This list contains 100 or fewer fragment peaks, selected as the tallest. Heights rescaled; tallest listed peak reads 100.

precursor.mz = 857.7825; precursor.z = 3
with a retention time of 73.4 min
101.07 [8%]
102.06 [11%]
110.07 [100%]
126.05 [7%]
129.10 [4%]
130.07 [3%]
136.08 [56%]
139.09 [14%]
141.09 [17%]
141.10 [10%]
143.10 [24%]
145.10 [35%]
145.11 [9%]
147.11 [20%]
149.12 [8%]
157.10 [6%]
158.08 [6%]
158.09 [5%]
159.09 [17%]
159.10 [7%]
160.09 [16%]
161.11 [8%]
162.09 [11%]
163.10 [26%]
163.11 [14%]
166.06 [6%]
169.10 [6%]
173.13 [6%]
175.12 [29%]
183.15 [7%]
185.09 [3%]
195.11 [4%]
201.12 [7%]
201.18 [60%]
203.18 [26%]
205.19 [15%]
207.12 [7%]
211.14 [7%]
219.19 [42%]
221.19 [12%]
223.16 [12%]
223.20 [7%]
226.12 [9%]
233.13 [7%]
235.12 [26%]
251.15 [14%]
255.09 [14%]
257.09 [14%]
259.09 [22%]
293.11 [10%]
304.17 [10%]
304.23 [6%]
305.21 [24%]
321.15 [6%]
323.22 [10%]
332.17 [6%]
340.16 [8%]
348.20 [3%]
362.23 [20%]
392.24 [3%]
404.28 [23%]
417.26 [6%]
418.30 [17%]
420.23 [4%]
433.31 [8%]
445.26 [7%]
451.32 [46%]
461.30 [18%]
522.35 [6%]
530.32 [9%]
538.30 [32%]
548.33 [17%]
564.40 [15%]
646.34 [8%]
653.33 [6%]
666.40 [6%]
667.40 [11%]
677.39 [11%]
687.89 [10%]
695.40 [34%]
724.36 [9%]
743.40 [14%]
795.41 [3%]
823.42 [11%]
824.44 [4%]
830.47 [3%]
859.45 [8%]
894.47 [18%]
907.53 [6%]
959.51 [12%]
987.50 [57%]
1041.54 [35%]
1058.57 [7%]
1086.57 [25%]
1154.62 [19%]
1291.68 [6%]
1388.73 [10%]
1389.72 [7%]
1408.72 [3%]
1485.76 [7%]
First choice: (+304.21)-GVSFYEVPPHLFAVADTVYR [0.99]
Mods: an iTRAQ 8-plex tag on the N-terminus
Chemical formula: C115[13C]7H179N28[15N]O32
Monoisotopic mass: 2570.3476 Da
Mass error: -8.5 ppm
Source protein: Unconventional myosin-Ic (MYO1C, O00159)
Position in protein: 106-125
Peak labels: 175.12 [y1] | 538.30 [y4] | 653.33 [y5] | 724.36 [y6] | 823.42 [y7] | 894.47 [y8] | 1041.54 [y9] | 1154.62 [y10] | 1291.68 [y11] | 646.34 [y11++] | 1388.73 [y12] | 1485.76 [y13] | 743.40 [y13++] | 362.23 [b1] | 461.30 [b2] | 548.33 [b3] | 695.40 [b4] | 987.50 [b6] | 1086.57 [b7] | 158.09 [y1-NH3] | 321.15 [y2-NH3] | 530.32 [b3-H2O] | 677.39 [b4-H2O] | 433.31 [a2] | 667.40 [a4] | 959.51 [a6] | 1058.57 [a7] | 332.17 [int PPH] | 348.20 [int PHL] | 445.26 [int PPHL] | 102.06 [E immonium] | 110.07 [H immonium] | 136.08 [Y immonium]

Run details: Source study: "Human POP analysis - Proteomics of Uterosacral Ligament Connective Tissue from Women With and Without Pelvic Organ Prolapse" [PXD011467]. This sample is of Homo sapiens origin. Conditions of this sample: material: uterosacral ligament connective tissue. Enzymatic digestion was performed using trypsin. Source instrument: Q Exactive.